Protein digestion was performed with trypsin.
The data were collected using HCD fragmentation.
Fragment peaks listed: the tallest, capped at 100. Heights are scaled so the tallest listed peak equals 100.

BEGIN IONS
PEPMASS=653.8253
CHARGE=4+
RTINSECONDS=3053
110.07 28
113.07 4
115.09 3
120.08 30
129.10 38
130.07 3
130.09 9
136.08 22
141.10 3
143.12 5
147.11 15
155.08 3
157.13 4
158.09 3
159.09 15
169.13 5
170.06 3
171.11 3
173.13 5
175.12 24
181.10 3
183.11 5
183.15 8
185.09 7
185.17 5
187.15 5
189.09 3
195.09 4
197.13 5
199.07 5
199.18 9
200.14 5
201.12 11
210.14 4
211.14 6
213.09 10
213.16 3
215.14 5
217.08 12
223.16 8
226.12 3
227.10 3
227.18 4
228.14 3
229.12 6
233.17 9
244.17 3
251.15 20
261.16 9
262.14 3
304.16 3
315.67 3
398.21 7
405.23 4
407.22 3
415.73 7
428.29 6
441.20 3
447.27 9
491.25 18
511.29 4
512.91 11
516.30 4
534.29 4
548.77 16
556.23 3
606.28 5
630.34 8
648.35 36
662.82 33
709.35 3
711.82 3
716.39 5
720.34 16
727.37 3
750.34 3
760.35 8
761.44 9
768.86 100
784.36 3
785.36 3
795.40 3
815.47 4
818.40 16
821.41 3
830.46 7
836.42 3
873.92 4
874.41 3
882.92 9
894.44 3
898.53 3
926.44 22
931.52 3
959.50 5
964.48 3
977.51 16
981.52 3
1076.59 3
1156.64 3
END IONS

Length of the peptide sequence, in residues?
Residue count: 22.

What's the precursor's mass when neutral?
2611.272 Da, which is the difference m/z − 1.00728 multiplied by 4.

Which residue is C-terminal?
R, that is, arginine.

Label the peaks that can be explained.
[(175.12, "y1"), (405.23, "y3"), (491.25, "y7^2"), (548.77, "y8^2"), (606.28, "y9^2"), (662.82, "y10^2"), (720.34, "y11^2"), (768.86, "y12^2"), (512.91, "y12^3"), (818.40, "y13^2"), (882.92, "y14^2"), (926.44, "y15^2"), (251.15, "b2"), (447.27, "b4"), (648.35, "b6"), (977.51, "b9"), (1076.59, "b10"), (158.09, "y1-NH3"), (836.42, "y6-NH3"), (964.48, "y7-NH3"), (711.82, "y11-NH3^2"), (760.35, "y12-NH3^2"), (873.92, "y14-H2O^2"), (874.41, "y14-NH3^2"), (516.30, "b5-H2O"), (630.34, "b6-H2O"), (315.67, "b6-H2O^2"), (830.46, "b8-H2O"), (415.73, "b8-H2O^2"), (959.50, "b9-H2O"), (223.16, "a2"), (169.13, "PV-CO internal"), (173.13, "IS-CO internal"), (183.11, "IS-H2O internal"), (183.15, "LP-CO internal"), (185.09, "PD-CO internal"), (189.09, "SE-CO internal"), (197.13, "PV internal"), (199.07, "SE-H2O internal"), (200.14, "NI-CO internal"), (201.12, "IS internal"), (211.14, "LP internal"), (213.09, "PD internal"), (217.08, "SE internal"), (228.14, "NI internal"), (229.12, "EV internal"), (398.21, "PVSN internal"), (441.20, "EVPD internal"), (556.23, "PDLDD internal"), (110.07, "imm(H)"), (136.08, "imm(Y)")]

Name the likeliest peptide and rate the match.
{"HLPVSNISEVPDLDDQYREVMR": "very strong, 99%"}

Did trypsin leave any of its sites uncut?
1, after R18.

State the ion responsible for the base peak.
m/z 768.86 is y12^2: the last 12 residues (PDLDDQYREVMR), charge 2+.

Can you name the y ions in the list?
y1, y3, y7, y8, y9, y10, y11, y12, y13, y14 and y15.